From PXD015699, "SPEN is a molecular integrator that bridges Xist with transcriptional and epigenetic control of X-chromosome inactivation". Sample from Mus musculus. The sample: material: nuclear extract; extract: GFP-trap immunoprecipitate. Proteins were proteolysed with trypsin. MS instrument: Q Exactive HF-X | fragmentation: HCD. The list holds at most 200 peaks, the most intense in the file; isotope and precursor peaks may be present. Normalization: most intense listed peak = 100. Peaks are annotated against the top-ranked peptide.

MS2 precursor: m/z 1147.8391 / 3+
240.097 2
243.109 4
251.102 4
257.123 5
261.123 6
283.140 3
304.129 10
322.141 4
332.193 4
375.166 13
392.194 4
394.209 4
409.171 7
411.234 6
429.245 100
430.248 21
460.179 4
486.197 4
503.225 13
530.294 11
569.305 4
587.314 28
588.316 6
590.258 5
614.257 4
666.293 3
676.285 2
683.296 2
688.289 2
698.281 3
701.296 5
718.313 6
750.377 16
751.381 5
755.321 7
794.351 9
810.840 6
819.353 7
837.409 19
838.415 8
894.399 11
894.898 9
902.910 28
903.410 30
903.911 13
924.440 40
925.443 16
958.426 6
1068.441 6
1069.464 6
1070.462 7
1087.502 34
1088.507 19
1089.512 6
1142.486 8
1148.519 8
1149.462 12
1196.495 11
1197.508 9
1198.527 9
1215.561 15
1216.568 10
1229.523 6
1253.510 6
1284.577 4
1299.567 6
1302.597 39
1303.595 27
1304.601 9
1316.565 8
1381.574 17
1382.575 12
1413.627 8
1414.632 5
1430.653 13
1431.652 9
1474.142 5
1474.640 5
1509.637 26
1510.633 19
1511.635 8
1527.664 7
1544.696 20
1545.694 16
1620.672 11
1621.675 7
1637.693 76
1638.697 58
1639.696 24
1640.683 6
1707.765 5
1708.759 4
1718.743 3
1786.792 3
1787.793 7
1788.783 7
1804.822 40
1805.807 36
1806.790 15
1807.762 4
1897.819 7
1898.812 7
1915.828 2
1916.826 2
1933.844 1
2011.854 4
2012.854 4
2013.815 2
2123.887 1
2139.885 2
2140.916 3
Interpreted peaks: 332.193 is y3; 429.245 is y4; 530.294 is y5; 587.314 is y6; 750.377 is y7; 837.409 is y8; 924.440 is y9; 1087.502 is y10; 1215.561 is y11; 1302.597 is y12; 1430.653 is y13; 1544.696 is y14; 1707.765 is y15; 1804.822 is y16; 902.910 is y16²⁺; 322.141 is b3; 409.171 is b4; 1068.441 is b10; 1196.495 is b11; 1253.510 is b12; 1381.574 is b13; 1509.637 is b14; 755.321 is b14²⁺; 1637.693 is b15; 819.353 is b15²⁺; 1897.819 is b17; 2011.854 is b18; 1070.462 is b19²⁺; 411.234 is y4-H2O; 569.305 is y6-H2O; 1198.527 is y11-NH3; 1284.577 is y12-H2O; 1413.627 is y13-NH3; 1527.664 is y14-NH3; 1786.792 is y16-H2O; 1787.793 is y16-NH3; 894.399 is y16-NH3²⁺; 1915.828 is y17-NH3; 958.426 is y17-NH3²⁺; 304.129 is b3-H2O; 698.281 is b7-H2O; 1620.672 is b15-NH3; 810.840 is b15-NH3²⁺; 243.109 is NQ internal; 251.102 is SY internal; 257.123 is QQ internal; 261.123 is PY internal; 283.140 is PQG internal; 375.166 is PYN internal; 503.225 is QPYN internal; 590.258 is PYNQS internal; 718.313 is PYNQSQ internal; 430.248 is y4+i; 588.316 is y6+i; 751.381 is y7+i; 838.415 is y8+i; 894.898 is y16-NH3²⁺+i; 903.410 is y16²⁺+i; 903.911 is y16²⁺+2i; 925.443 is y9+i; 1088.507 is y10+i; 1089.512 is y10+2i; 1197.508 is b11+i; 1216.568 is y11+i; 1303.595 is y12+i; 1304.601 is y12+2i; 1382.575 is b13+i; 1414.632 is y13-NH3+i; 1431.652 is y13+i; 1510.633 is b14+i; 1511.635 is b14+2i; 1545.694 is y14+i; 1621.675 is b15-NH3+i; 1638.697 is b15+i; 1639.696 is b15+2i; 1708.759 is y15+i; 1788.783 is y16-NH3+i; 1898.812 is b17+i; 1916.826 is y17-NH3+i; 2012.854 is b18+i
Possible peptides:
* ASYSSGYQSHQGQQQPYNQSQYSSYGTPQGK, 0.99
Modified residues: none
Calculated monoisotopic mass: 3440.4930 Da
Mass error: +0.7 ppm
Explained intensity: 86%
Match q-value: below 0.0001
Source protein: Interleukin enhancer-binding factor 3 (Ilf3, Q9Z1X4)
Protein positions: 744-774
Organism: Mus musculus
Observed mass: 3440.495 Da
Residues whose order the peaks leave open: A1-Y3, S5-H10, Q29-K31